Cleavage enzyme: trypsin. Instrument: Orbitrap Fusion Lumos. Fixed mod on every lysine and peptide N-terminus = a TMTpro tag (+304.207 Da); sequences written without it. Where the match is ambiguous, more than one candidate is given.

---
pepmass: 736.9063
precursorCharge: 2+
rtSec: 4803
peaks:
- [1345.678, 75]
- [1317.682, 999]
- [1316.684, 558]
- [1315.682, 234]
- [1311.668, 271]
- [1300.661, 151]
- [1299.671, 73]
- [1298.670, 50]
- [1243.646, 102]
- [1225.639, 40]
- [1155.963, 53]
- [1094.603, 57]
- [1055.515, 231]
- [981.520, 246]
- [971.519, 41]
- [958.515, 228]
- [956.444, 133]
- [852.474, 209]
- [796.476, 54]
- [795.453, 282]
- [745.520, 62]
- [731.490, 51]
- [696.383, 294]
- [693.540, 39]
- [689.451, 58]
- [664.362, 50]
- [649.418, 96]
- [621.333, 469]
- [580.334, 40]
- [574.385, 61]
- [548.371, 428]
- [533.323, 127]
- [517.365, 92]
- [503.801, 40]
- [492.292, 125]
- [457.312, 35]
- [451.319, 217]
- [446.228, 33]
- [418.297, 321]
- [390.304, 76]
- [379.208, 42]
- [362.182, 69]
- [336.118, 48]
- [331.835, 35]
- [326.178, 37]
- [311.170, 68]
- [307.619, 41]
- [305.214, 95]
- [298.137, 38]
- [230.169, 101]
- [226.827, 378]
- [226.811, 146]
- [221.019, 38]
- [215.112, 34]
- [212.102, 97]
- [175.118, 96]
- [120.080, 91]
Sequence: IVGYDEIFGR (prob. 99%)
Formula: C62[13C]7H106N14[15N]2O19; Calculated monoisotopic mass: 1471.7996 Da; Intensity explained: 31%; Residues the ladder does not order: Y4-D5, F8-G9
What each peak is:
120.080,imm F
175.118,y1
215.112,y2-NH3
305.214,cleaved tag
311.170,y5 2+
336.118,internal-GYD
362.182,y3-NH3
379.208,y3
390.304,a1
418.297,b1
492.292,y4
517.365,b2
574.385,b3
621.333,y5
852.474,b5
956.444,y8
981.520,b6
1055.515,y9
1094.603,b7